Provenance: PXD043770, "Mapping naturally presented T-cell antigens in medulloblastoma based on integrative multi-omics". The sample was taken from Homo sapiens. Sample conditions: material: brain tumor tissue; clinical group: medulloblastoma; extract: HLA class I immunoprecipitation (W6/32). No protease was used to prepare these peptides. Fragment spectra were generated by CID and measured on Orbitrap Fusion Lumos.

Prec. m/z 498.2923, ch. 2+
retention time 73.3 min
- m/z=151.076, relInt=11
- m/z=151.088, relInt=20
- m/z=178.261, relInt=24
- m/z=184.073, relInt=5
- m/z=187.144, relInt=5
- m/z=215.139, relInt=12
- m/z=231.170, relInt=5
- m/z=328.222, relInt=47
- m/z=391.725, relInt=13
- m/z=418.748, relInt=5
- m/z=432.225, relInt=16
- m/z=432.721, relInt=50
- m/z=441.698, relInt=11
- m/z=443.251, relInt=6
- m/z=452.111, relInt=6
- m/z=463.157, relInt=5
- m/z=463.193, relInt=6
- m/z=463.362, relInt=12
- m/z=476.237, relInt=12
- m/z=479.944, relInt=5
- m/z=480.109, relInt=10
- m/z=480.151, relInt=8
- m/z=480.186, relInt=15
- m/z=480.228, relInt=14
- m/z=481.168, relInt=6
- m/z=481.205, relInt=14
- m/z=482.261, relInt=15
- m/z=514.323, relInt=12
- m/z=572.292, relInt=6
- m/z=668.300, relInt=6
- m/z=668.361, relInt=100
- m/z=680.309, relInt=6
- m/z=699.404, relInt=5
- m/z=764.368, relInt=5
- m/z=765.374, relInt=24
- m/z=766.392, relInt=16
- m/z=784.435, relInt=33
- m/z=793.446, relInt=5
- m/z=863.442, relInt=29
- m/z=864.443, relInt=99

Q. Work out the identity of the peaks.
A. 231.170: y2 +VL | 443.251: y4 +DP | 215.139: b2 +TI | 328.222: b3 +I | 668.361: b6 +PQD | 187.144: a2

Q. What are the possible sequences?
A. TIIPQDPVL
Reliability: very high, 99%

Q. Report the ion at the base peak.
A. For m/z 668.361, the assignment is b6: the first 6 residues (TIIPQD), charge 1+.

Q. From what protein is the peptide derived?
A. Multidrug resistance-associated protein 1 (ABCC1, P33527), residues 1371 to 1379.

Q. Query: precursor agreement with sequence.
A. The mass error is +0.2 ppm, as the calculated m/z is 498.2922.